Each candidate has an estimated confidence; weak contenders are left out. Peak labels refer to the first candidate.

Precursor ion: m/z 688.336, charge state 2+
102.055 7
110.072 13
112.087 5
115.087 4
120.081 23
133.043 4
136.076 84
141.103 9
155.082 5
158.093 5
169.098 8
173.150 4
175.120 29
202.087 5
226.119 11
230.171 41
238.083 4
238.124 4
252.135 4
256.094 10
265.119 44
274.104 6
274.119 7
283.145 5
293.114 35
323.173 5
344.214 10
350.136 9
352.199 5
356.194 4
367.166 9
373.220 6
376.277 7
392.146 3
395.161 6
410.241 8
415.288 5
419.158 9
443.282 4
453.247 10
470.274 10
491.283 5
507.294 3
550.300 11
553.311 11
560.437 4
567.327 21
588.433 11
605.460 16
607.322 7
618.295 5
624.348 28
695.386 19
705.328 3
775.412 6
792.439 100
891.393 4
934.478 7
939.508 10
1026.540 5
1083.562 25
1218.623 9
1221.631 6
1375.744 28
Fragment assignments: immonium E (102.06) | immonium R-NH3 (112.09) | immonium F (120.08) | immonium Y (136.08) | int PA-CO (141.10) | int GP (155.08) | y1-NH3 (158.09) | int PA (169.10) | y1 (175.12) | int PAG (226.12) | int GPP (252.14) | int EGS-H2O (256.09) | a2 (265.12) | int EGS (274.10) | b2 (293.11) | int PAGP (323.17) | b3 (350.14) | y3-NH3 (356.19) | y3 (373.22) | b4-H2O (419.16) | y4-NH3 (453.25) | y4 (470.27) | y5-NH3 (550.30) | y5 (567.33) | y6-NH3 (607.32) | y6 (624.35) | y7 (695.39) | y8-NH3 (775.41) | y8 (792.44) | y9 (939.51) | y10 (1026.54) | y11 (1083.56)
Top candidate: YEGSFPAGPPPTR
Reliability: 0.99
Monoisotopic mass: 1374.6568 Da | Protein's organism: Homo sapiens | Order not shown by the fragments: Y1-E2, P11-T12

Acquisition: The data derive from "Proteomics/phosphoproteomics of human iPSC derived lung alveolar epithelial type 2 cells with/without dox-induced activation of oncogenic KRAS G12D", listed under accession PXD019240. Material from Homo sapiens was analysed. Sample conditions: strain: iPSC line with NKX2-1 GFP and SFTPC tdTomato reporters; material: iPSC-derived alveolar epithelial type 2 cells; genotype: doxycycline-inducible KRAS G12D in AAVS1; extract: whole proteome; tmt mix: doxycycline vs vehicle. Cleavage enzyme: trypsin. Instrument: Q Exactive HF-X. Fragments with a clear isotope pattern were recalculated as singly charged ions.